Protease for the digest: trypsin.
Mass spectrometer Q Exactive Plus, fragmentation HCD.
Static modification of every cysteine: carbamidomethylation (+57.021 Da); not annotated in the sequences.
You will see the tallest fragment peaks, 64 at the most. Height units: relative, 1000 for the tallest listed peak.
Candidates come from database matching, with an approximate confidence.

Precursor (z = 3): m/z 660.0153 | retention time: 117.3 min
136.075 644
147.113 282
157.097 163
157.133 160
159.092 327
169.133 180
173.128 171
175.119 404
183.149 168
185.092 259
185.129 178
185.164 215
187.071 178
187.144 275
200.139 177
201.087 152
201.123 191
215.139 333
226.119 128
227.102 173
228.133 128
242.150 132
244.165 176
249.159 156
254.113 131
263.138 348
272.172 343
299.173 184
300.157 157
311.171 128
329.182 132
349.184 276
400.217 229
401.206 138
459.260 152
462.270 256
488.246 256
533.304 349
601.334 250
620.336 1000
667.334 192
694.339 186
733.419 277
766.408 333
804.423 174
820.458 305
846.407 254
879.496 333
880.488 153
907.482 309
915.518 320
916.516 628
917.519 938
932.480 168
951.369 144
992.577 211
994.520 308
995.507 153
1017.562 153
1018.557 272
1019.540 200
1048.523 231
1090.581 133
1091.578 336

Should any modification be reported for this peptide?
Modifications to report: none.

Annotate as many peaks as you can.
175.12  y1
187.14  a2
215.14  b2
299.17  int. NAL
311.17  b3-H2O
329.18  b3
349.18  y3
400.22  b4
462.27  y4
533.30  y5
620.34  y6
733.42  y7
820.46  y8
907.48  y9
994.52  y10
1091.58  y11

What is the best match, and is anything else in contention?
LTNALVGMSPSSSLSALSSR (prob. 99%)